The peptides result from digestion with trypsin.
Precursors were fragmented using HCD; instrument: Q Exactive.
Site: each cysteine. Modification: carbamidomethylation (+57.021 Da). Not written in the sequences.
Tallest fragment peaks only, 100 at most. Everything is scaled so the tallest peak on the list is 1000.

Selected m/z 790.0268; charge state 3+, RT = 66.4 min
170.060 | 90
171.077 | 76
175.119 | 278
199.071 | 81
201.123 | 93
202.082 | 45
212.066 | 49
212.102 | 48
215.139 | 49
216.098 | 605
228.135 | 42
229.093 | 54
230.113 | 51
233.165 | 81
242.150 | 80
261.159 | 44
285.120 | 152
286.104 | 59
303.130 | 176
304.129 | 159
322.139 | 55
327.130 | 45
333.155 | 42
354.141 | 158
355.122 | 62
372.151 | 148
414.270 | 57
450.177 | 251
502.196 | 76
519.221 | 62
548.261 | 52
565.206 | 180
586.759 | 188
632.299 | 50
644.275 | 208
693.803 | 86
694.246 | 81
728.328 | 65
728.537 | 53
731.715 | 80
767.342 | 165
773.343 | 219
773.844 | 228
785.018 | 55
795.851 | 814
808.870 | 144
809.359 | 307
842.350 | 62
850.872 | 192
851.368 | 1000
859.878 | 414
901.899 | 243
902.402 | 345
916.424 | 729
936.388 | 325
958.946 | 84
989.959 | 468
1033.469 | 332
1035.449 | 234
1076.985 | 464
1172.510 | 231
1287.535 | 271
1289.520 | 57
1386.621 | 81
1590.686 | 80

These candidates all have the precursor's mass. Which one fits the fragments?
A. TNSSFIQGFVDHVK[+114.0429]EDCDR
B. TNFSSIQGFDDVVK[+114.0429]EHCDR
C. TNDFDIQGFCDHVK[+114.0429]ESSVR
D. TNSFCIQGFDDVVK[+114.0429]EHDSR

A, peptide TNSSFIQGFVDHVK[+114.0429]EDCDR. Matched b and y fragment ions: 22 for A, 11 for B, 3 for C and 7 for D.

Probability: 99%
Fragment matches: y1 (175.119); b2-NH3 (199.071); int NS (202.082); b2 (216.098); int FI-CO (233.165); int IQ (242.150); int FI (261.159); b3-H2O (285.120); b3-NH3 (286.104); b3 (303.130); int SSF-H2O (304.129); int SSF (322.139); int QGF (333.155); b4-H2O (372.151); y3 (450.177); b5-H2O (519.221); y4 (565.206); y8++ (586.759); b6-H2O (632.299); y9++ (644.275); y10++ (693.803); y5 (694.246); y11++ (767.342); y12++ (795.851); y13-H2O++ (850.872); y13-NH3++ (851.368); y13++ (859.878); y14++ (916.424); y6 (936.388); y15++ (989.959); y16++ (1033.469); y7 (1035.449); y17++ (1076.985); y8 (1172.510); y9 (1287.535); y10 (1386.621); y12 (1590.686)